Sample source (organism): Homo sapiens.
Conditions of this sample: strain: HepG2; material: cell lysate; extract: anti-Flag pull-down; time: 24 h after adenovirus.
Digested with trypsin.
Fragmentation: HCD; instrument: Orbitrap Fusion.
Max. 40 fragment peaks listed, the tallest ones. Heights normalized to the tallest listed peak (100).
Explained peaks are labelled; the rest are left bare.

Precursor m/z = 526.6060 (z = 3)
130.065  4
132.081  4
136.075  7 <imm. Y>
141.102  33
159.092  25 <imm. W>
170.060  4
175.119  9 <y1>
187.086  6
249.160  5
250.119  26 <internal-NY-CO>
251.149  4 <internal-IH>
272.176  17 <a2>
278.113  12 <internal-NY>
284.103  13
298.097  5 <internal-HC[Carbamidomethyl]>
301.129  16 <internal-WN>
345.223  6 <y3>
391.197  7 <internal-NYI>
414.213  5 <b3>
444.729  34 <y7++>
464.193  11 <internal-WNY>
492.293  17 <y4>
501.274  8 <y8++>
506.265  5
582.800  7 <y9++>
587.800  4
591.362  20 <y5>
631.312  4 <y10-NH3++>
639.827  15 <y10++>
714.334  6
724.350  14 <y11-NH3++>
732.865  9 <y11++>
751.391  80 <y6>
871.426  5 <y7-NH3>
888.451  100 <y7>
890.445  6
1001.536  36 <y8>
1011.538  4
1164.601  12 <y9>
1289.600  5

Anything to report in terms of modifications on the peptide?
Yes. To be listed: carbamidomethylation on C7.

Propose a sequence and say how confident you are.
IWNYIHC[Carbamidomethyl]VFGIR
Certainty: 99%
Alternatives: nothing close

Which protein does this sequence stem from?
Sestrin-2 (SESN2, P58004), residues 393 to 404.

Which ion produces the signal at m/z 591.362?
The ion observed at m/z 591.362 is y5. It represents the last 5 residues (VFGIR), charge 1+.

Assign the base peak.
The signal at m/z 888.451 corresponds to y7, namely the last 7 residues (HCVFGIR), charge 1+.

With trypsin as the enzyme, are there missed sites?
Zero.